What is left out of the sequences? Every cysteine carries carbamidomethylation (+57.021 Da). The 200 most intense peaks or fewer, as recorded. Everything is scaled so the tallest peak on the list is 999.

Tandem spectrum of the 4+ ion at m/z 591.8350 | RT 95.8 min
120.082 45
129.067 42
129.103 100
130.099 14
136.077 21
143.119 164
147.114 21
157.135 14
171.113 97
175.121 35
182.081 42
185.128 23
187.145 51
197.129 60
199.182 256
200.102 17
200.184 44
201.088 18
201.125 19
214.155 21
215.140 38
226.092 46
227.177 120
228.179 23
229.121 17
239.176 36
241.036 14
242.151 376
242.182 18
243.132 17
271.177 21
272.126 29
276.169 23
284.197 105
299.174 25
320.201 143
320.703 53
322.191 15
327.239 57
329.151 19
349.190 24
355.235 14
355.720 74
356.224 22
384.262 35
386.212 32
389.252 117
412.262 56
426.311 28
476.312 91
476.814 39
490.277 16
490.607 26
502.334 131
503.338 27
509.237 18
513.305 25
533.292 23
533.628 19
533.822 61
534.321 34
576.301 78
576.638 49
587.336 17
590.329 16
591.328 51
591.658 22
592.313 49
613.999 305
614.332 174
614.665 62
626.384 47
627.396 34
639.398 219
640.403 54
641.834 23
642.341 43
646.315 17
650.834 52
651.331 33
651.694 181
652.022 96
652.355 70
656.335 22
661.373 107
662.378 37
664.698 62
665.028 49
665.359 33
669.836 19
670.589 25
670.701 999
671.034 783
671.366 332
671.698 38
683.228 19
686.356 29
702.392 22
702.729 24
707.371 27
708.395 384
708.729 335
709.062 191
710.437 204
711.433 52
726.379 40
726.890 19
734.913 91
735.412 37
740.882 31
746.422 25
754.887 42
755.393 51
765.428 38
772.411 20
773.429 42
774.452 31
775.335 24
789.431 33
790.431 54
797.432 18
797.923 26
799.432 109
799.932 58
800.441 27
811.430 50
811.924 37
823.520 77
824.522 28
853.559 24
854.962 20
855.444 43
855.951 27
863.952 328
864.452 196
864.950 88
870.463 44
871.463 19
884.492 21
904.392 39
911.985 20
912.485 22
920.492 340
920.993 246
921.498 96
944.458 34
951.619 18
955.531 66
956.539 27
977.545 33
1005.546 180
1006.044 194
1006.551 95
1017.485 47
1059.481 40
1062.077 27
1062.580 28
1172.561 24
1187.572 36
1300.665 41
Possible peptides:
1. AGLLGLLEEMRDDKLAHLITR | 99%
Mods: none
Calculated mass: 2363.2995 Da
Cleavages seen: 17 of 20
Protein: Myosin-4-like (LOC110075059, A0ABM5FM93)
Residues: 770-790
Observed mass: 2363.311 Da
Stretches of unproven order: A1-G2, M10-D12
Ions assigned: 129.067 = b(2) | 143.119 = internal GL-CO | 157.135 = internal LA-CO | 171.113 = internal GL | 175.121 = y(1) | 185.128 = internal LA | 199.182 = internal LL-CO | 200.184 = internal LL-CO isotope | 214.155 = a(3) | 227.177 = internal LL | 228.179 = internal LL isotope | 242.151 = b(3) | 276.169 = y(2) | 284.197 = internal GLL | 320.201 = y(5) 2+ | 320.703 = y(5) 2+ isotope | 322.191 = internal LAH | 327.239 = a(4) | 355.235 = b(4) | 355.720 = y(6) 2+ | 356.224 = y(6) 2+ isotope | 384.262 = a(5) | 389.252 = y(3) | 412.262 = b(5) | 476.312 = y(8) 2+ | 476.814 = y(8) 2+ isotope | 490.277 = y(12) 3+ | 490.607 = y(12) 3+ isotope | 502.334 = y(4) | 503.338 = y(4) isotope | 533.292 = y(13) 3+ | 533.628 = y(13) 3+ isotope | 533.822 = y(9) 2+ | 534.321 = y(9) 2+ isotope | 576.301 = y(14) 3+ | 576.638 = y(14) 3+ isotope | 587.336 = precursor-H2O 4+ | 613.999 = y(15) 3+ | 614.332 = y(15) 3+ isotope | 614.665 = y(15) 3+ 2nd isotope | 639.398 = y(5) | 640.403 = y(5) isotope | 651.694 = y(16) 3+ | 652.022 = y(16) 3+ isotope | 652.355 = y(16) 3+ 2nd isotope | 670.701 = y(17) 3+ | 671.034 = y(17) 3+ isotope | 671.366 = y(17) 3+ 2nd isotope | 671.698 = y(17) 3+ 3rd isotope | 708.395 = y(18) 3+ | 708.729 = y(18) 3+ isotope | 709.062 = y(18) 3+ 2nd isotope | 710.437 = y(6) | 734.913 = y(12) 2+ | 735.412 = y(12) 2+ isotope | 790.431 = y(13)-H2O 2+ | 799.432 = y(13) 2+ | 799.932 = y(13) 2+ isotope | 800.441 = y(13) 2+ 2nd isotope | 823.520 = y(7) | 824.522 = y(7) isotope | 854.962 = b(16)-NH3 2+ | 855.444 = y(14)-NH3 2+ | 855.951 = y(14)-NH3 2+ isotope | 863.952 = y(14) 2+ | 864.452 = y(14) 2+ isotope | 864.950 = y(14) 2+ 2nd isotope | 911.985 = y(15)-NH3 2+ | 912.485 = y(15)-NH3 2+ isotope | 920.492 = y(15) 2+ | 920.993 = y(15) 2+ isotope | 921.498 = y(15) 2+ 2nd isotope | 951.619 = y(8) | 1005.546 = y(17) 2+ | 1006.044 = y(17) 2+ isotope | 1006.551 = y(17) 2+ 2nd isotope | 1062.077 = y(18) 2+ | 1062.580 = y(18) 2+ isotope
Apparently also in the isolation window: TLQGLELDLQAQLAMK/3 at m/z 591.33, with 147.114 = y(1) | 215.140 = b(2) | 349.190 = y(3) | 513.305 = b(5) | 661.373 = y(6) | 789.431 = y(7) | 870.463 = b(8)

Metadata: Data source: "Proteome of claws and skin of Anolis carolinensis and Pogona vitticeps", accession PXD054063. Species listed for the study: Anolis carolinensis and Pogona vitticeps. Tissue lysed in urea/thiourea/CHAPSO/DTT at 70 °C, homogenized, reduced, alkylated, SP3 bead cleanup, trypsin/LysC digestion, SPE; nano-LC Ultimate 3000 with Orbitrap Exploris 480 and FAIMS. Experimental condition: material: back skin. Protein cleavage by trypsin. Instrument = Orbitrap Exploris 480; fragmentation = HCD.